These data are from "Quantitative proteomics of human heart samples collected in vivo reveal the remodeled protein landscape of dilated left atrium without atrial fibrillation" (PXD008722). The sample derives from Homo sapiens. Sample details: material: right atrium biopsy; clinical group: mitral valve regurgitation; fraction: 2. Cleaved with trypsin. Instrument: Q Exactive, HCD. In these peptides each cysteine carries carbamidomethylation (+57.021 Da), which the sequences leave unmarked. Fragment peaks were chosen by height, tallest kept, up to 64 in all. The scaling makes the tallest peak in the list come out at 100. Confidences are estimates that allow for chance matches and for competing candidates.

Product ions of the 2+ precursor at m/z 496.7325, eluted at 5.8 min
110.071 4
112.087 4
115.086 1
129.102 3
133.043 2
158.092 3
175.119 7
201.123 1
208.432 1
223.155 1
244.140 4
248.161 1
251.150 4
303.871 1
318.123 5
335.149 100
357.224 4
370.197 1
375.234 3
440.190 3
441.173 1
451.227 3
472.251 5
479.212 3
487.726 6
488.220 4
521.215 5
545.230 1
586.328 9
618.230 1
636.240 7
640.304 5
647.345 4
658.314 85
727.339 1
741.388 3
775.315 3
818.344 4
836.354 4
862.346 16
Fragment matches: y2 = 335.149, b6 = 658.314, y7-NH3 = 862.346, y1 = 175.119, y5 = 636.240, precursor-H2O^2+ = 487.726, y2-NH3 = 318.123, y4 = 521.215, b4 = 472.251, b6-H2O = 640.304, precursor-NH3^2+ = 488.220, b3 = 357.224, b7 = 818.344, Imm-R-NH3 = 112.087, internal SR = 244.140, y1-NH3 = 158.092, y6-NH3 = 775.315, y7^2+ = 440.190, Imm-C(cam) = 133.043, b2 = 201.123, y5-H2O = 618.230
Call: ISRDADCR
Confidence in the match: very high
Calculated mass: 991.4505 Da; Error: -0.1 ppm; Share of listed intensity explained: 85%; Cleavages seen: 6 of 7; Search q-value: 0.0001; Species: Homo sapiens